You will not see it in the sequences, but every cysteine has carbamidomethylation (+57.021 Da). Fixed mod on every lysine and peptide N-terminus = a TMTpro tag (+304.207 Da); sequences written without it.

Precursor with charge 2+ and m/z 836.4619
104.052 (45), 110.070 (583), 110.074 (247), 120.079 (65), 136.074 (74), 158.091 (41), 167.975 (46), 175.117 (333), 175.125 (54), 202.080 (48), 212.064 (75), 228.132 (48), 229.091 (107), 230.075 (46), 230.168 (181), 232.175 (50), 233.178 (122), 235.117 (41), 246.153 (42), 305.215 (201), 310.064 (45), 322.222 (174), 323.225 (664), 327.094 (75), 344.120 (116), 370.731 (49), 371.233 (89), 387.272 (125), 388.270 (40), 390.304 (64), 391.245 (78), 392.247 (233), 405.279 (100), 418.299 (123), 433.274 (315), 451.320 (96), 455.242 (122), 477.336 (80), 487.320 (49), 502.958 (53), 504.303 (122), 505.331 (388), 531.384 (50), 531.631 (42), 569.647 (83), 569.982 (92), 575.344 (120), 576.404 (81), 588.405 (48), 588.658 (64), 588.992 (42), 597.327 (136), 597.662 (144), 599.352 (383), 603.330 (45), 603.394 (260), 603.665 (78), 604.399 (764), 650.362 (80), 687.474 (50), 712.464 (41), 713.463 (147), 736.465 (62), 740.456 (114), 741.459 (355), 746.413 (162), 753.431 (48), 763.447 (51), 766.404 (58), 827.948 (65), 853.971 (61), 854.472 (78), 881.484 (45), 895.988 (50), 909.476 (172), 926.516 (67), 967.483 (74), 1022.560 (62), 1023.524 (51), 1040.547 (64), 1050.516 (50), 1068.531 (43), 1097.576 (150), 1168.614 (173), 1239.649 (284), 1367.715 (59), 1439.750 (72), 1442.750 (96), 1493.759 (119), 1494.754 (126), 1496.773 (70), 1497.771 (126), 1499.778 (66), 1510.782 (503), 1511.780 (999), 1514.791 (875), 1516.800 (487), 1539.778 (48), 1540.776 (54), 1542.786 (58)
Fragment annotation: {"175.12": "y1 +R", "246.15": "y2 +A", "650.36": "y6", "763.45": "y7 +I", "926.52": "y8 +Y", "1040.55": "y9 +N", "1097.58": "y10 +G", "1168.61": "y11 +A", "1239.65": "y12 +A", "433.27": "b1 +Q", "575.34": "b3 +AA", "746.41": "b5 +GN", "909.48": "b6 +Y", "1022.56": "b7 +I", "158.09": "y1-NH3", "455.24": "y8-NH3++", "1023.52": "y9-NH3", "405.28": "a1", "881.48": "a6", "827.95": "prec-NH3++", "120.08": "imm F", "136.07": "imm Y", "305.22": "intact tag"}
Proposed sequence: QAAGNYIGSFLAR
Chance of being right: 0.99
Theoretical neutral mass: 1670.9065 Da
Mass error: +1.6 ppm
Bonds covered: 9 of 12
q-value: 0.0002

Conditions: Conditions of this sample: organism: Homo sapiens; influenza A virus; strain: A549; material: cells; fraction: F13. The protease used was trypsin. The spectra were recorded with HCD fragmentation.